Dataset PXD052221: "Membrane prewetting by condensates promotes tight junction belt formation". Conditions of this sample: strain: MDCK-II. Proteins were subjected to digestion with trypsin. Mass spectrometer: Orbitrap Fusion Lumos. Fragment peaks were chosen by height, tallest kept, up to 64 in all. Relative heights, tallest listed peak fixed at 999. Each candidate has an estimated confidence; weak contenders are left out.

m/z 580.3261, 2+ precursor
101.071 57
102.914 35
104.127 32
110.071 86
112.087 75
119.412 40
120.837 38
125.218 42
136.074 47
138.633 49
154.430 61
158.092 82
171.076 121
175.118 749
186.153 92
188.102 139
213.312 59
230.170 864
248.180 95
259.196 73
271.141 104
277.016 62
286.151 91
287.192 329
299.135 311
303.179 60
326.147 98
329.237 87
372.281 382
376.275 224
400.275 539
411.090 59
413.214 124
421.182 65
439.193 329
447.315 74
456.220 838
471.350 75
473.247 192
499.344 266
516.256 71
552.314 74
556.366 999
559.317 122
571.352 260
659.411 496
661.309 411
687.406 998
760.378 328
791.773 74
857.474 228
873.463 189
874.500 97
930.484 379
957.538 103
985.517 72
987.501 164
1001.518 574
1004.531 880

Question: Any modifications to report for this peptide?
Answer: Yes, the following: a TMT 6/10/11-plex tag on the N-terminus and oxidation on P6.

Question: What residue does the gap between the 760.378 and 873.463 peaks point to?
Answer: Delta = 113.085; match: leucine or isoleucine (L/I) (residue mass 113.084).

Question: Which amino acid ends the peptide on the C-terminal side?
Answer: R = arginine.

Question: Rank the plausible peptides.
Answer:
1. [TMT6plex]-GIVGMP[Oxidation]GQR, almost certain

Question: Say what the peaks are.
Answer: [(175.118, "y1 +R"), (303.179, "y2 +Q"), (473.247, "y4 +P[Oxidation]G"), (661.309, "y6 +GM"), (760.378, "y7 +V"), (873.463, "y8 +I"), (287.192, "b1 +[TMT6plex]-G"), (400.275, "b2 +I"), (499.344, "b3 +V"), (556.366, "b4 +G"), (687.406, "b5 +M"), (857.474, "b7 +P[Oxidation]G"), (158.092, "y1-NH3"), (286.151, "y2-NH3"), (456.220, "y4-NH3"), (259.196, "a1"), (372.281, "a2"), (471.350, "a3"), (659.411, "a5"), (171.076, "int(P[Oxidation]G)"), (299.135, "int(P[Oxidation]GQ)"), (101.071, "imm. Q"), (112.087, "imm. R-NH3"), (230.170, "whole tag")]

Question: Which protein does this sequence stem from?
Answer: Collagen type V alpha 2 chain (COL5A2, A0A8C0N620), residues 993 to 1001.

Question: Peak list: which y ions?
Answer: y1, y2, y4, y6, y7 and y8.